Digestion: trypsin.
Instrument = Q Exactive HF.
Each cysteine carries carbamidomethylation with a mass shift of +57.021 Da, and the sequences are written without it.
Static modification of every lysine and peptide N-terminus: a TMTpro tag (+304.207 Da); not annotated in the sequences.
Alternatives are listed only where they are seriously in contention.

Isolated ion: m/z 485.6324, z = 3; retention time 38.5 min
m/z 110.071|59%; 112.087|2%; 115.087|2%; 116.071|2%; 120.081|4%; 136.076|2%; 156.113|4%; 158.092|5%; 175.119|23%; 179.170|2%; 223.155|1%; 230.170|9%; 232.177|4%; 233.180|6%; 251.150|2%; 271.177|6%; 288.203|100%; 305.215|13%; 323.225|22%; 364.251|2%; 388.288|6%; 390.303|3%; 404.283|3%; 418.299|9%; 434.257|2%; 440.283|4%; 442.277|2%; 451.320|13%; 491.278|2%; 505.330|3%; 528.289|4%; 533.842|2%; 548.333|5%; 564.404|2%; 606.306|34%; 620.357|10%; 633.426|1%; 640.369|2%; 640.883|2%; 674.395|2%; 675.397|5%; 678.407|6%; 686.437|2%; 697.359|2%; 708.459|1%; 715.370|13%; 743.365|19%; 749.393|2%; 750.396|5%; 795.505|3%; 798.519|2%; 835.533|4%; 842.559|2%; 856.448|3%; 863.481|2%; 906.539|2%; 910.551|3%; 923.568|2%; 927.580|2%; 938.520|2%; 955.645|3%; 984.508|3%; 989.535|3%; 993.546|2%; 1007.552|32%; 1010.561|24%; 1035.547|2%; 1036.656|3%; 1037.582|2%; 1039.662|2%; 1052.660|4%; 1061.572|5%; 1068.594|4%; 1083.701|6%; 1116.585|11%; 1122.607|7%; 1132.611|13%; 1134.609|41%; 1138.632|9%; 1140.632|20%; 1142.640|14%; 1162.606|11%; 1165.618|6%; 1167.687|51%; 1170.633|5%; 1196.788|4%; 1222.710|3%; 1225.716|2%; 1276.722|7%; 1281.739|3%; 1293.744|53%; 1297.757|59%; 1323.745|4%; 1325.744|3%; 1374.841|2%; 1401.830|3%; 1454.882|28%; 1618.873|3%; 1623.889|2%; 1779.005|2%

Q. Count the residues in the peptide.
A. Its length is 7 residues.

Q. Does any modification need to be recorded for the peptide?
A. Negative.

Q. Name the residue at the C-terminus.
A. Arginine (R)

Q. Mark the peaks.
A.
ion	m/z
y1 +R	175.119
y2 +L	288.203
y4 +KD	835.533
y6 +SD	1037.582
b1 +L	418.299
b2 +S	505.330
b3 +D	620.357
b4 +K	1052.660
b5 +D	1167.687
b6(2+) +L	640.883
y1-NH3	158.092
y2-NH3	271.177
a1	390.303
p	1454.882
SDKD internal	750.396
imm(R-NH3)	112.087
intact tag	305.215

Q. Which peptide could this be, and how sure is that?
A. LSDKDLR
Est. probability: 0.99

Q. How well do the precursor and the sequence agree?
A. Against the calculated m/z of 485.6323, the error is +0.3 ppm.

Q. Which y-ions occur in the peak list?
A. y1, y2, y4 and y6.

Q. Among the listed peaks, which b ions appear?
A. b1, b2, b3, b4, b5 and b6.